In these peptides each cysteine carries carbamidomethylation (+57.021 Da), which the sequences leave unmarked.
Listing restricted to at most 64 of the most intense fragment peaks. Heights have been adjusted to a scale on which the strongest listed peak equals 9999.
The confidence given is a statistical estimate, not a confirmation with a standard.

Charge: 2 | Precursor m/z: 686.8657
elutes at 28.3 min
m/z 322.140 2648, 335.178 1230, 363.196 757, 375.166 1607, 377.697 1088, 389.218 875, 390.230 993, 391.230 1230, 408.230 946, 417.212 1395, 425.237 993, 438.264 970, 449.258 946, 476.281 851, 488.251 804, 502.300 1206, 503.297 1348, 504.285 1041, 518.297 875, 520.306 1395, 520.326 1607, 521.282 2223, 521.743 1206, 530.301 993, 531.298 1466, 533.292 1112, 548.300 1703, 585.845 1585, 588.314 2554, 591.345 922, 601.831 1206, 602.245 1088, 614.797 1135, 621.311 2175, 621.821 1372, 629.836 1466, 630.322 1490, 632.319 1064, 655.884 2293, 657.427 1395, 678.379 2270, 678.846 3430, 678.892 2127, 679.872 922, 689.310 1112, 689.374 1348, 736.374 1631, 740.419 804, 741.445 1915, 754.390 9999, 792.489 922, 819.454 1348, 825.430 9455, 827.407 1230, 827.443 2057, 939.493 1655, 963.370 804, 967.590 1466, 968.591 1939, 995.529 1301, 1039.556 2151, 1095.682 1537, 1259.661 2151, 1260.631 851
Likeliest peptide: IGYTIAPEHLMK
Posterior probability: 90%
Mods: none
Chemical formula: C63H101N15O17S
Theoretical neutral mass: 1371.7221 Da
Explained intensity: 39%
Bonds covered: 5 of 11
Stretches of unproven order: G2-Y3, T4-I5, P7-H9, L10-K12
Marked peaks:
- 391.230: y3
- 754.390: y6
- 377.697: y6²⁺
- 825.430: y7
- 1039.556: y9
- 1259.661: y11
- 630.322: y11²⁺
- 548.300: b5
- 736.374: y6-H2O
- 621.311: y11-H2O²⁺
- 621.821: y11-NH3²⁺
- 417.212: b4-H2O
- 530.301: b5-H2O
- 827.443: b8-H2O
- 322.140: int(GYT)

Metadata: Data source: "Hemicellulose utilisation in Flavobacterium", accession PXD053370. The sample derives from Flavobacterium sp. F52. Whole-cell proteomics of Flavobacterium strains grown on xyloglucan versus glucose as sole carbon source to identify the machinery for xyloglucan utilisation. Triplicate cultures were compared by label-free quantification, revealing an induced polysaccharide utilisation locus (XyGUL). Sample details: strain: DSM2064 (UW101); material: whole cells; medium: minimal A medium with glucose. The digestion used trypsin. Instrument | Orbitrap Fusion.